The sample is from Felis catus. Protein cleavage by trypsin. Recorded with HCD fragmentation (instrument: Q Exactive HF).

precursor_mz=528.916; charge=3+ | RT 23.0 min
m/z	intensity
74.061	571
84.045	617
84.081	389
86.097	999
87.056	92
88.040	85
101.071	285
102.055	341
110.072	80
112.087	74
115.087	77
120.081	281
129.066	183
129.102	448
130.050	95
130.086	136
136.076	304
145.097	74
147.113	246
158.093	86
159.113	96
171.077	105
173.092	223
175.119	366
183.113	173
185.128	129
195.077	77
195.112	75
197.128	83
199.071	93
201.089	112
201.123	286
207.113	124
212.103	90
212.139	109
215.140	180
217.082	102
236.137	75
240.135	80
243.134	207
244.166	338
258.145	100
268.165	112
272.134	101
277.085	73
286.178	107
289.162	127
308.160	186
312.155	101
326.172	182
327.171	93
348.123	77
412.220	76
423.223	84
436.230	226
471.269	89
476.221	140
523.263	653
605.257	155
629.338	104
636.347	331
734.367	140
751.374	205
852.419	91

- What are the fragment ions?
  175.119 → y1 +R
289.162 → y2 +N
436.230 → y3 +F
523.263 → y4 +S
636.347 → y5 +L
751.374 → y6 +D
852.419 → y7 +T
476.221 → b4
605.257 → b5 +E
158.093 → y1-NH3
272.134 → y2-NH3
212.139 → b2-CH4SO
412.220 → b4-CH4SO
348.123 → int(M(+15.99)EA)
74.061 → imm T
84.045 → imm E-H2O
84.081 → imm K-NH3
86.097 → imm L/I
87.056 → imm N
88.040 → imm D
101.071 → imm Q
102.055 → imm E
112.087 → imm R-NH3
120.081 → imm F

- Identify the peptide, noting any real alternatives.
  1) KM(+15.99)EAEQTDLSFNR | high, 98%

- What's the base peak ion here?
  m/z: 86.097 | Ion: imm L/I | Description: the immonium ion of leucine or isoleucine

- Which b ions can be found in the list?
  b4 and b5.